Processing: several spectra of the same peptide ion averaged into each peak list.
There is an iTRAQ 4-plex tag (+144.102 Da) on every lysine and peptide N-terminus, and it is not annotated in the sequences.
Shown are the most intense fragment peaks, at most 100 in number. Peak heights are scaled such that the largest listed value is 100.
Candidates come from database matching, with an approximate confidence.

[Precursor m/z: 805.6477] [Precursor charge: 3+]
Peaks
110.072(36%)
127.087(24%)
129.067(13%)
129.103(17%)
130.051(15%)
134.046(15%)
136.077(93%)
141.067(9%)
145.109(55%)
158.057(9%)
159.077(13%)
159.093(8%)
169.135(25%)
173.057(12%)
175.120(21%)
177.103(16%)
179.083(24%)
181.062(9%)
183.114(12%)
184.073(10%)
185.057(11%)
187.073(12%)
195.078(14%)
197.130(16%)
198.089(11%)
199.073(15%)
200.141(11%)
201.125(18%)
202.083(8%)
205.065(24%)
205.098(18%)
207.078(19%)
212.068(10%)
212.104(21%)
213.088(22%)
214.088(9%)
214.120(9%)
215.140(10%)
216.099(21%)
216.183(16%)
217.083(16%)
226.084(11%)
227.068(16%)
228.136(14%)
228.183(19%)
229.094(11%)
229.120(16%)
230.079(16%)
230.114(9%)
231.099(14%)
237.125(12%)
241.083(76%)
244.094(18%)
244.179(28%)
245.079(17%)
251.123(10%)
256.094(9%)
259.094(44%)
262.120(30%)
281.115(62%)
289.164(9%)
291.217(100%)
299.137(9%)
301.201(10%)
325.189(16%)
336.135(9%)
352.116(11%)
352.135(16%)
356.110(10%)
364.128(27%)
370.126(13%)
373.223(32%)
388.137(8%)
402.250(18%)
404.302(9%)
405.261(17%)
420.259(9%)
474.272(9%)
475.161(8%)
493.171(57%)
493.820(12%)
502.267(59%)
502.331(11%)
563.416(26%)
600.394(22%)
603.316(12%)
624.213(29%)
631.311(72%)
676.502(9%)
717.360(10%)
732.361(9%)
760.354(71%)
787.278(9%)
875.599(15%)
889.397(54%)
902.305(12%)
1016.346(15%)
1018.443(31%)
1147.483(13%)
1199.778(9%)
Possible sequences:
* VEEEEEEEEDGFM(ox)GFGMFD - 55%
* VEEEEEEEEDGFMGFGM(ox)FD - 45%
The doubt is over which residue is modified.
Fragment assignments (best match): y_1 at 134.046; whole tag at 145.109; a_1 at 216.183; b_1 at 244.179; int(GFG) at 262.120; y_2 at 281.115; int(FGM) at 336.135; int(GFM(ox)) at 352.135; int(EEE-H2O) at 370.126; b_2 at 373.223; int(EEE) at 388.137; a_3 at 474.272; b_3 at 502.267; a_4 at 603.316; b_4 at 631.311; a_5 at 732.361; b_5 at 760.354; b_6 at 889.397; b_7 at 1018.443; b_8 at 1147.483

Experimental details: The sample under study is from Plasmodium falciparum. The technique used to fragment the peptides was HCD.